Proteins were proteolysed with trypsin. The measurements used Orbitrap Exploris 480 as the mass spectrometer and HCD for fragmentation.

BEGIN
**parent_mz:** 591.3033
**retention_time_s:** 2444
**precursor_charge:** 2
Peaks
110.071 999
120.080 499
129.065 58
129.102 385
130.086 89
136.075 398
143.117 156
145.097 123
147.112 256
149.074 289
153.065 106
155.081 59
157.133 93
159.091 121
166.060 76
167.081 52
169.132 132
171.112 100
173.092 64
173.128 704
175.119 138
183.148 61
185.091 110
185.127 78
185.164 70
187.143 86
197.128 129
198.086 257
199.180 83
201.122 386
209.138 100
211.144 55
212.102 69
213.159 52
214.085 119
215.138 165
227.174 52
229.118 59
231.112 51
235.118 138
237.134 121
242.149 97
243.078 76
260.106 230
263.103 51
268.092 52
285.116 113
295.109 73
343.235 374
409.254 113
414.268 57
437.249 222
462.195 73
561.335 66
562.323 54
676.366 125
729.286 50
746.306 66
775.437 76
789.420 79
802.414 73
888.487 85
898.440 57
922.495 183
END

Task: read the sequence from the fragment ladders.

Precursor at m/z 591.3033 and 2+, hence neutral mass 1180.592 Da.

Starting from water plus a proton (19.018), the y series reads from the C-terminus:
y1 147.112: +128.094 = K
y3 343.235: +196.123 = maybe P + V; order not shown
y4 414.268: +71.033 = A
y5 561.335: +147.067 = F
y6 676.366: +115.031 = D
y7 775.437: +99.071 = V
y8 922.495: +147.058 = F
Mass difference, last y ion to MH+: 259.10 = maybe C(+57.02) + V, or M + Q; order not shown

The steps fix {259.10}FVDFA{196.123}K, where a mass stands for residues that they leave open.

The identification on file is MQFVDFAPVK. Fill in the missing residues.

259.10 Da is MQ, whose residues add up to 259.099.
196.123 Da is PV, whose residues add up to 196.121.
The whole peptide comes to 1180.595 Da, against 1180.592 measured.

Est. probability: 0.99
Identified fragments: {"imm(F)": 120.080, "y1-18": 129.102, "y3": 343.235, "y1": 147.112, "b2": 260.106, "y8": 922.495, "y6": 676.366, "y1-17": 130.086, "y7": 775.437, "b2-17": 243.078, "y5": 561.335, "y4": 414.268}